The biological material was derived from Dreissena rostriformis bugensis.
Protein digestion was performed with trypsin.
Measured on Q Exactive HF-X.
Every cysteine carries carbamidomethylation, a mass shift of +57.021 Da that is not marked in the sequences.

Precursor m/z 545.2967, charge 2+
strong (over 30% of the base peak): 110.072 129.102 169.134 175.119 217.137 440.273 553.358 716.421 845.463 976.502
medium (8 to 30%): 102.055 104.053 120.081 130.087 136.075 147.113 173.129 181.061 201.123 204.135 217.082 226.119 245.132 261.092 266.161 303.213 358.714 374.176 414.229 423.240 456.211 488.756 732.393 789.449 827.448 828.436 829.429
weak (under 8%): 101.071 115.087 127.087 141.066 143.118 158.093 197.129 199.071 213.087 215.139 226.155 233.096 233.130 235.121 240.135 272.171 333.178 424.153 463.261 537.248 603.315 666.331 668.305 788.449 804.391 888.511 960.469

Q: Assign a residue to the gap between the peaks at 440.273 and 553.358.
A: Taking the difference yields 113.085, in agreement with leucine or isoleucine (L/I), residue mass 113.084.

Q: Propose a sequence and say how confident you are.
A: LMEYIHKR
P(correct): 0.99

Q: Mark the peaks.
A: y(1) = 175.119, y(2) = 303.213, y(3) = 440.273, y(4) = 553.358, y(5) = 716.421, y(5) 2+ = 358.714, y(6) = 845.463, y(6) 2+ = 423.240, y(7) = 976.502, y(7) 2+ = 488.756, b(2) = 245.132, b(3) = 374.176, y(1)-NH3 = 158.093, y(6)-H2O = 827.448, y(6)-NH3 = 828.436, y(6)-H2O 2+ = 414.229, a(2) = 217.137, int. ME-CO = 233.096, int. ME = 261.092, int. HK = 266.161, int. MEY = 424.153, immonium E = 102.055, immonium M = 104.053, immonium H = 110.072, immonium Y = 136.075

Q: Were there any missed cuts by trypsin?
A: 1 (after K7).

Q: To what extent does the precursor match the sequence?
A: The error is -1.1 ppm relative to the theoretical m/z of 545.2973.

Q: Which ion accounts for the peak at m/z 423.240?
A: The signal at m/z 423.240 is annotated y(6) 2+: the last 6 residues (EYIHKR), charge 2+.

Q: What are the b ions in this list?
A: b2 and b3.